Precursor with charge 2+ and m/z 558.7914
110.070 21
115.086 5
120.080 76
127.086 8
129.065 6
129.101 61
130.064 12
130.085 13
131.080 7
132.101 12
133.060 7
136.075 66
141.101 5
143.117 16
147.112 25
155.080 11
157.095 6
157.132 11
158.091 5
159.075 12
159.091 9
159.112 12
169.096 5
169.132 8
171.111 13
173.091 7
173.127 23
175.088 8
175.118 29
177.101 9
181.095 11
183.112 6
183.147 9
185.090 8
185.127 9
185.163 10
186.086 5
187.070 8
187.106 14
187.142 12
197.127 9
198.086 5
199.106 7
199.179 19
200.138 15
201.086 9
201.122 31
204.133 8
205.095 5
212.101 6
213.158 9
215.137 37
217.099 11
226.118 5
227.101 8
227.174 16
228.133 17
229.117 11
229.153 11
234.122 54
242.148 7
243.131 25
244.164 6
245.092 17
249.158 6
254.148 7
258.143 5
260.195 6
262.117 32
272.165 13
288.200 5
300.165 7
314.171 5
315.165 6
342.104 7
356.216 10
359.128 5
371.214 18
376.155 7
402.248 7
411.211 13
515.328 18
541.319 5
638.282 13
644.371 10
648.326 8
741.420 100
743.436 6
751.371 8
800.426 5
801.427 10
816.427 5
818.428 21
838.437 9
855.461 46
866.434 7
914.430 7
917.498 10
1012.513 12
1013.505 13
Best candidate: NFNPEINIR (confidence 0.70); alternatively NFNPEINLR (confidence 0.25)
Neutral mass: 1115.568 Da
Fragment matches (first sequence): 741.420: y6; 120.080: immonium F; 234.122: a2; 855.461: y7; 262.117: b2; 175.118: y1; 371.214: y6^2; 515.328: y4; 245.092: b2-NH3; 644.371: y5; 838.437: y7-NH3; 376.155: b3; 402.248: y3; 288.200: y2; 314.171: y5-NH3^2; 359.128: b3-NH3; 158.091: y1-NH3

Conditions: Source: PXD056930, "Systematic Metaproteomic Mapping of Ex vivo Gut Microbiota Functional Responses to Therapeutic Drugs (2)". Recorded for this sample: organism: human gut metagenome; material: feces (ex vivo cultured gut microbiota). The proteins were cleaved with trypsin. The peptide ions were fragmented by HCD; the mass spectrometer was Orbitrap Exploris 480.